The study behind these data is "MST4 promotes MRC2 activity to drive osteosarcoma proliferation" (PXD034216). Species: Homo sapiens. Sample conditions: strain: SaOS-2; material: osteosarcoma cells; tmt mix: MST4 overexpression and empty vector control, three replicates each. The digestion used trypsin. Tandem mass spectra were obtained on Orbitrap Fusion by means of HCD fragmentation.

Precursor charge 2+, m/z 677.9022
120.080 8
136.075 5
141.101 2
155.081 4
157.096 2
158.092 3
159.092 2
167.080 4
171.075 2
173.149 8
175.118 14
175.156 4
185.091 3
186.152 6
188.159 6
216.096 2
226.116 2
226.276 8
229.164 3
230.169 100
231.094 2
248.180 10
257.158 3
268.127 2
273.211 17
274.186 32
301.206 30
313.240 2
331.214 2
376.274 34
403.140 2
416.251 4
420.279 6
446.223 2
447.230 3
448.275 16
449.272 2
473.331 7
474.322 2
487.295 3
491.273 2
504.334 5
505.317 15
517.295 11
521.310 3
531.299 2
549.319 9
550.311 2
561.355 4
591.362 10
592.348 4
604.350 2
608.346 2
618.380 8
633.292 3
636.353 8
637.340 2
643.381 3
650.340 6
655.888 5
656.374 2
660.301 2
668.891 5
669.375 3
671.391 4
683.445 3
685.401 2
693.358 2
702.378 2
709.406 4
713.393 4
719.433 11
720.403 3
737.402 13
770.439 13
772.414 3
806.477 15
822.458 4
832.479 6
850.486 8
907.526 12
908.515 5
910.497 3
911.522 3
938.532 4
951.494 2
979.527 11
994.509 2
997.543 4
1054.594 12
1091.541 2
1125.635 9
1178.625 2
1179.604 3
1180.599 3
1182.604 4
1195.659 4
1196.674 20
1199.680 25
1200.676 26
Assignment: (tmt)-AFTSTLEK(tmt) [0.99]
Mods: a TMT 6/10/11-plex tag on the N-terminus and a TMT 6/10/11-plex tag on K8 | Elemental formula: C56[13C]8H105N11[15N]2O18 | Matched intensity: 44% | Backbone bonds with an ion: 7 of 7 | Species: Homo sapiens
Assignments:
  230.169 cleaved tag
  376.274 y1
  301.206 b1
  273.211 a1
  448.275 b2
  806.477 y5
  505.317 y2
  737.402 b5
  1054.594 y7
  907.526 y6
  979.527 b7
  549.319 b3
  850.486 b6
  636.353 b4
  120.080 imm. F
  420.279 a2
  832.479 b6-H2O
  668.891 prec-H2O(2+)
  709.406 a5